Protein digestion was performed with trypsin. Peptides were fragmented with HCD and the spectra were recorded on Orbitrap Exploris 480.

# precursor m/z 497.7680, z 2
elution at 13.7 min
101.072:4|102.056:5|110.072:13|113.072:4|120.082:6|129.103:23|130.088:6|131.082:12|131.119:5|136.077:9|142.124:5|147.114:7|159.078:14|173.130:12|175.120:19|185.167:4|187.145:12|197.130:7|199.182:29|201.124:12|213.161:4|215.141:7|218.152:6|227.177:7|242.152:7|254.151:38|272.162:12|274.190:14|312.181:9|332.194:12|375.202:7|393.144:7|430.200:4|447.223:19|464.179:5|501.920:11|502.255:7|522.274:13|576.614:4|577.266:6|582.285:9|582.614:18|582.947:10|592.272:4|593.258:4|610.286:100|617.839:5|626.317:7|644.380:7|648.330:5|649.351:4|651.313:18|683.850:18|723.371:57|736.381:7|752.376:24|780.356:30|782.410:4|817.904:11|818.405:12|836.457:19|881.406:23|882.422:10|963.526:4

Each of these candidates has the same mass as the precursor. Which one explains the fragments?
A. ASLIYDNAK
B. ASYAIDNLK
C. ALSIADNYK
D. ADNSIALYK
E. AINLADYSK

A fits best. Matched b and y ions by option: 9 for A, 3 for B, 4 for C, 1 for D and 1 for E.

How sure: secure, 99%
Marked peaks: 129.10 -> y1-H2O, 130.09 -> y1-NH3, 131.08 -> a2, 136.08 -> imm. Y, 147.11 -> y1, 159.08 -> b2, 199.18 -> internal LI-CO, 201.12 -> y2-NH3, 218.15 -> y2, 227.18 -> internal LI, 254.15 -> b3-H2O, 272.16 -> b3, 332.19 -> y3, 393.14 -> internal YDN, 430.20 -> y4-NH3, 447.22 -> y4, 464.18 -> internal YDNA, 592.27 -> y5-H2O, 593.26 -> y5-NH3, 610.29 -> y5, 723.37 -> y6, 836.46 -> y7